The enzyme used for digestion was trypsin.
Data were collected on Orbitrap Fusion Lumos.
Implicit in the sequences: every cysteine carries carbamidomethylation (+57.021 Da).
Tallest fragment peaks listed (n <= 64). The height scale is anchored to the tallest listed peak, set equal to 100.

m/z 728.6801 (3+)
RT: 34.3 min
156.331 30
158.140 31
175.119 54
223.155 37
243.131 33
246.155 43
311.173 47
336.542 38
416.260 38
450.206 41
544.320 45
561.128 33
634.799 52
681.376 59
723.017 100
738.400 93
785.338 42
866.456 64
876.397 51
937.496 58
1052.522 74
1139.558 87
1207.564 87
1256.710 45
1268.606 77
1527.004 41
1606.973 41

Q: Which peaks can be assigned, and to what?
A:
- y7, 738.400
- y11, 1139.558
- y12, 1268.606
- y10, 1052.522
- y8, 866.456
- y6, 681.376
- y9, 937.496
- y1, 175.119
- y12^2, 634.799
- y17-17^2, 876.397
- b3-18, 311.173
- y5, 544.320
- y2, 246.155
- b8-18, 785.338
- y4, 416.260
- internal-LE, 243.131

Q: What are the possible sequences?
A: QSLSSADNLESDAQGHQVAAR (99%)

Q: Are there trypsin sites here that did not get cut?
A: Missed sites: 0.

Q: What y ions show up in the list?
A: y1, y2, y4, y5, y6, y7, y8, y9, y10, y11 and y12.

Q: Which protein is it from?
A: Brefeldin A-inhibited guanine nucleotide-exchange protein 2 (ARFGEF2, Q9Y6D5), residues 345 to 365.